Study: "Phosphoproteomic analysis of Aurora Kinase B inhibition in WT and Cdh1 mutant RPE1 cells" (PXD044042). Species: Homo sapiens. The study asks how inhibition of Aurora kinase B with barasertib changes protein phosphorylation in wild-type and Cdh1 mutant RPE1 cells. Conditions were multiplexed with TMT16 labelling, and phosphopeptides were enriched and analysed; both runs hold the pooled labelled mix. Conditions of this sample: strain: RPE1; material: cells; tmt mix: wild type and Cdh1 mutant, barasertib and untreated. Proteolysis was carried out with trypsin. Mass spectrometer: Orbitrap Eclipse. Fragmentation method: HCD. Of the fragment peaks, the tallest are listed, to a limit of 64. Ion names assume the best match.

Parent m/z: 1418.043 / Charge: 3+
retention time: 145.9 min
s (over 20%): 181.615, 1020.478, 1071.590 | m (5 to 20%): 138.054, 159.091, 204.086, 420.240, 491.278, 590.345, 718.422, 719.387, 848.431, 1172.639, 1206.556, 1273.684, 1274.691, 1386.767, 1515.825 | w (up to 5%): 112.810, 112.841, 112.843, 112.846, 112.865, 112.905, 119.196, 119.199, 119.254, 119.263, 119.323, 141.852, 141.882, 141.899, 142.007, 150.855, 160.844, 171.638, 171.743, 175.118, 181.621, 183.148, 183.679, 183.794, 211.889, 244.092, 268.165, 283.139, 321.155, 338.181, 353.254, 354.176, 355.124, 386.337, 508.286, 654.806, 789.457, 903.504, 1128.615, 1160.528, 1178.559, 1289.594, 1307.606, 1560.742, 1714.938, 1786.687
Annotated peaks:
175.118	y1 +R
338.181	y2 +Y
508.286	y4 +GL
718.422	y6 +PI
789.457	y7 +A
903.504	y8 +N
1071.590	y10 +PA
1172.639	y11 +T
1273.684	y12 +T
1386.767	y13 +L
1714.938	y16 +SLQ
420.240	b1 +(+304.21)-D
491.278	b2 +A
590.345	b3 +V
719.387	b4 +E
848.431	b5 +E
1020.478	b7 +GD
1206.556	b8 +W
1307.606	b9 +T
321.155	y2-NH3
1289.594	b9-H2O
1560.742	b12-H2O
1178.559	a8
244.092	int. DQ
268.165	int. PIG
283.139	int. PAN
354.176	int. PANA
159.091	imm W
1274.691	y12 isotope
First choice: (+304.21)-DAVEEGDWTATVVDQQDC(+57.02)TLSLQLTTPANAPIGLYR
Estimated probability: 0.99
Could also be: none found
Formula: C178[13C]7H292N46[15N]2O64S
Calculated monoisotopic mass: 4251.0966 Da
Matched intensity: 51%
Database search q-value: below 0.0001
Protein match: Protein-glutamine gamma-glutamyltransferase 2 (TGM2, P21980)
Residues: 81-116
Protein's organism: Homo sapiens
Precursor neutral mass: 4251.107 Da
Order not shown by the fragments: G6-D7, A10-L20, S21-Q23, P27-A28, P31-I32, G33-L34